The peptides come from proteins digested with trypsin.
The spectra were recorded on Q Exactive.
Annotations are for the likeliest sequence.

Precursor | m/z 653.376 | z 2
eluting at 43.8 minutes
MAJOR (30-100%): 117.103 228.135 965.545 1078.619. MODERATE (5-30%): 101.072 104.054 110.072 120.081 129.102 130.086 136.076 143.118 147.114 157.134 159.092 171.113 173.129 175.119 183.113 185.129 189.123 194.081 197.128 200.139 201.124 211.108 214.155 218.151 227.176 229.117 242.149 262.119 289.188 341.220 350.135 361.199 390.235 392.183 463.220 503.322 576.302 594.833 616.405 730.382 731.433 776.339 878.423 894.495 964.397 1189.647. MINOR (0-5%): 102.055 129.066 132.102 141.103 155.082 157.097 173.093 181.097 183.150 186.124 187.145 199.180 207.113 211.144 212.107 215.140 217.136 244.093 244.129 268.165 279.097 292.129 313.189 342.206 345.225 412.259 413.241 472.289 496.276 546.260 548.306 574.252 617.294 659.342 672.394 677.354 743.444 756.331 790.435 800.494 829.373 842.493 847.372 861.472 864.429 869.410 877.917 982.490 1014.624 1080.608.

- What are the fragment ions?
  147.11 [y1] | 218.15 [y2] | 289.19 [y3] | 390.24 [y4] | 503.32 [y5] | 616.41 [y6] | 731.43 [y7] | 894.50 [y8] | 1078.62 [y10] | 228.14 [b2] | 341.22 [b3] | 412.26 [b4] | 129.10 [y1-H2O] | 130.09 [y1-NH3] | 201.12 [y2-NH3] | 1189.65 [y11-NH3] | 594.83 [y11-H2O++] | 211.11 [b2-NH3] | 200.14 [a2] | 155.08 [int TA-H2O] | 157.13 [int LA-CO] | 173.09 [int TA] | 185.13 [int LA] | 187.15 [int LT-CO] | 197.13 [int LT-H2O] | 199.18 [int LL-CO] | 214.16 [int QL-CO] | 215.14 [int LT] | 227.18 [int LL] | 242.15 [int QL] | 244.13 [int TAA] | 279.10 [int YD] | 313.19 [int QLA] | 342.21 [int DLL] | 350.14 [int AYD] | 392.18 [int YDL] | 463.22 [int LAYD] | 101.07 [imm(Q)] | 136.08 [imm(Y)]

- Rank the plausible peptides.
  {"VQLAYDLLTAAK": "99%"}

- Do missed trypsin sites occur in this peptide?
  Count: 0.

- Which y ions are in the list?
  y1, y2, y3, y4, y5, y6, y7, y8 and y10.

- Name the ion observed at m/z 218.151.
  The peak at m/z 218.151 is assigned to y2, which represents the last 2 residues (AK), charge 1+.